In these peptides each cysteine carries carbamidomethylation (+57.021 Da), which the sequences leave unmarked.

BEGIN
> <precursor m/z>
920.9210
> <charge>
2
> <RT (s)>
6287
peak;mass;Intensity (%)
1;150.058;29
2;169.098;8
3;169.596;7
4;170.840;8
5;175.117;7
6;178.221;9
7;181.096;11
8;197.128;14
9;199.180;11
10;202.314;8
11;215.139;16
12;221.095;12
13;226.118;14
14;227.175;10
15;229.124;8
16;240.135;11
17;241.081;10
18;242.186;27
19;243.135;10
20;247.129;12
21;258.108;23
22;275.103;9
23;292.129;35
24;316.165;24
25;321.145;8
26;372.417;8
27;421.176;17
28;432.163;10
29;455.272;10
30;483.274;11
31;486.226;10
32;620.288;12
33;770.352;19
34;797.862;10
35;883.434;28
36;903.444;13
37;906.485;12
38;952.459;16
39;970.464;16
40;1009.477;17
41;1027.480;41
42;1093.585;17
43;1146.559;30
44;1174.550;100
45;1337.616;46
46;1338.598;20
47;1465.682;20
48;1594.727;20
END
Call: VFVHGDDLSGFYQEID
Estimated confidence: 95%
Intensity explained: 59% | Backbone bonds with an ion: 9 of 15 | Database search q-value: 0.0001 | Observed mass: 1839.827 Da
Peak identities:
215.139 int. EI-CO
243.135 int. EI
247.129 y2
258.108 int. QE
292.129 int. YQ
421.176 int. YQE
483.274 b4
486.226 y4-H2O
770.352 b7
797.862 b14++
883.434 b8
952.459 b9-H2O
970.464 b9
1009.477 b10-H2O
1027.480 b10
1146.559 a11
1174.550 b11
1337.616 b12
1465.682 b13
1594.727 b14

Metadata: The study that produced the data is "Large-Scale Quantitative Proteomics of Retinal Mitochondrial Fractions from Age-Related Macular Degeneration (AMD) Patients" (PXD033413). Sample from Homo sapiens. Sample details: material: retinal pigment epithelium, organelle-enriched fraction; clinical group: early AMD (Minnesota Grading System stage 2). Enzyme used for proteolysis: trypsin. The experiment used Orbitrap Fusion Lumos as its mass spectrometer.